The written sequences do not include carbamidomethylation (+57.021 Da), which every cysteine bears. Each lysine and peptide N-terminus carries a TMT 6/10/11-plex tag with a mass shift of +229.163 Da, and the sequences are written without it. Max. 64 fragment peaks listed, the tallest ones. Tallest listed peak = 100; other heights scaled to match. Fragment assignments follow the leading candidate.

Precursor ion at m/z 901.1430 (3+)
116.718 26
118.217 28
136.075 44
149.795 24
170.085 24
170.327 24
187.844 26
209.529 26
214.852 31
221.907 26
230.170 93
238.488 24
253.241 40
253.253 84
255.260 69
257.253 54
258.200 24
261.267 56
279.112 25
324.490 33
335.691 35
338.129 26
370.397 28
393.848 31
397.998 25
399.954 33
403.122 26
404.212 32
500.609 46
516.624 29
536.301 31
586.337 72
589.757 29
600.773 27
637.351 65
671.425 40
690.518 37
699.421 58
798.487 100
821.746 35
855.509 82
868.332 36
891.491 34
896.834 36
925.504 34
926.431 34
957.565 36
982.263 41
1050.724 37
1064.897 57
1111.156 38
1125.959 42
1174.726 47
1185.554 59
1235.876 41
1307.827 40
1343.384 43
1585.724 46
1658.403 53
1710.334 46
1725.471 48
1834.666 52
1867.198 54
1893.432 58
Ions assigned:
536.301,y2 +CK
637.351,y3 +T
586.337,b3 +IEN
699.421,b4 +I
798.487,b5 +V
855.509,b6 +G
671.425,a4
136.075,imm(Y)
230.170,intact tag
Candidate peptides:
  IENIVGEEGLTYFEQLTCK - probable, 90%
Modified residues: only the fixed ones
Elemental formula: C115[13C]8H195N25[15N]2O38S
Calculated monoisotopic mass: 2700.4086 Da
Matched intensity: 22%
Neutral mass: 2700.407 Da
Order not fixed by the main ion series: I1-N3, E7-L16, C18-K19

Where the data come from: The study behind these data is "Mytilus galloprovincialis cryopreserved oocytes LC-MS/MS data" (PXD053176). Species: Mytilus galloprovincialis. Conditions of this sample: material: oocytes; multiplexed conditions: seawater control, DMSO 1.5 M, ethylene glycol 1.5 M, each cryoprotectant with flash freezing or monitored slow freezing; fraction: 5. The protease here was trypsin. The instrument in this experiment was LTQ Orbitrap Elite.